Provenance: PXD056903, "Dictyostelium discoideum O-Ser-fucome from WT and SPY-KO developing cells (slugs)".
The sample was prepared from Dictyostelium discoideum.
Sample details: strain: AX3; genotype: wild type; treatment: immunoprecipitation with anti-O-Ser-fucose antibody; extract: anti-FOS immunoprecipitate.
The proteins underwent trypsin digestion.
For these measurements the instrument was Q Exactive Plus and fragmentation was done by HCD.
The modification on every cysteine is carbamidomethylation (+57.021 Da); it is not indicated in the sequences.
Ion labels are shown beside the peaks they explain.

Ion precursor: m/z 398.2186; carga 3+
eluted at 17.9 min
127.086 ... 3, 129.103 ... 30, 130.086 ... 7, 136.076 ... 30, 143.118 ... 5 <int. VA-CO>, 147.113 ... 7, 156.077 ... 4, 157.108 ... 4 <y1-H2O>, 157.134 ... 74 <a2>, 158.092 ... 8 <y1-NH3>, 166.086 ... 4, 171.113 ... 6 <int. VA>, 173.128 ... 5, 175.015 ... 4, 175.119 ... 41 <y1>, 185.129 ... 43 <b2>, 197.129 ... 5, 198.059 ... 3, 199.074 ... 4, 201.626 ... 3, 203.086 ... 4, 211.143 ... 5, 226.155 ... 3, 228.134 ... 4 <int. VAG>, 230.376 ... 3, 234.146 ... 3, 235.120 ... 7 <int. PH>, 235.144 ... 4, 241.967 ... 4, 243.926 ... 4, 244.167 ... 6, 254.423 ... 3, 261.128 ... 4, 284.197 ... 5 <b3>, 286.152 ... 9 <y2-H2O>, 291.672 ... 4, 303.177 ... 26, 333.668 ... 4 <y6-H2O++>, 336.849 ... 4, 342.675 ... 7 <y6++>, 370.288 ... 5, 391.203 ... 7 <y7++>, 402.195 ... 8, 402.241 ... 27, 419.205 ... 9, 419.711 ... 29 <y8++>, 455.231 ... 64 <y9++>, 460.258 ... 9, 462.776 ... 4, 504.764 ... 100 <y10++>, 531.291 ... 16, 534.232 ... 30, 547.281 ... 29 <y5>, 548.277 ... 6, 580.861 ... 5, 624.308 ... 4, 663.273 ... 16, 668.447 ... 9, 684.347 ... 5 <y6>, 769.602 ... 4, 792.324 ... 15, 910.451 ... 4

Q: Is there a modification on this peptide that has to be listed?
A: Modifications to report: none.

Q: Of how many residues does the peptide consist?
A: Residue count: 12.

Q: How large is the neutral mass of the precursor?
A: First m/z − 1.00728, then × 3: 1191.634 Da.

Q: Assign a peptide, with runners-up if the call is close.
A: ALVAGPHSGVER (confident, 99%)
Further peaks fit a co-eluting peptide: RFDDEEVQR (3+, m/z 398.52): 303.177 y2; 419.205 b3; 531.291 y4; 534.232 b4; 663.273 b5